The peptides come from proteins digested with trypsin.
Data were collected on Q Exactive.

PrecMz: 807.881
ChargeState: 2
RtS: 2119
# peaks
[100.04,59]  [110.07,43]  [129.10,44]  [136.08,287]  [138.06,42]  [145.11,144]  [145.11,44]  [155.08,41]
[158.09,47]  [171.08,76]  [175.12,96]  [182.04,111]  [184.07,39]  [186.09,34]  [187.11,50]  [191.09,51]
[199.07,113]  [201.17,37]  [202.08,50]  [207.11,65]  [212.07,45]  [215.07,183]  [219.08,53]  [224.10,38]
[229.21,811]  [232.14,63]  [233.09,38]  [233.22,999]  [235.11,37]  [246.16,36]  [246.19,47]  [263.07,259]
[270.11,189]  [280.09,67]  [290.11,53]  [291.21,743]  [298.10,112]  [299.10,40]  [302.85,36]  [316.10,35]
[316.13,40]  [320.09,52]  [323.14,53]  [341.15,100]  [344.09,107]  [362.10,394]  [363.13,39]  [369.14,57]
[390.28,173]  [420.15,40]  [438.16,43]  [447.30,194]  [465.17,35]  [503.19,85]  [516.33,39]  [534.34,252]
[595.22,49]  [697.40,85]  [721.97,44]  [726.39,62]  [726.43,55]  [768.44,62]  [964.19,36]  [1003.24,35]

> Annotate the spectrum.
y1 291.21
b3 362.10
Y immonium 136.08
y4 534.34
y3 447.30
b2 215.07
y2 390.28
intact tag 145.11
b3-CH4SO 298.10
b3-H2O 344.09
y5 697.40
y6 768.44
b1 100.04
b4-CH4SO 369.14
internal NNS 316.13
y4-H2O 516.33

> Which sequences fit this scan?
{"(ac)-GDM(ox)ANNSVAYSGVK(itraq4)": "99%"}

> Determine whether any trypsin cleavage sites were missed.
Missed sites: 0.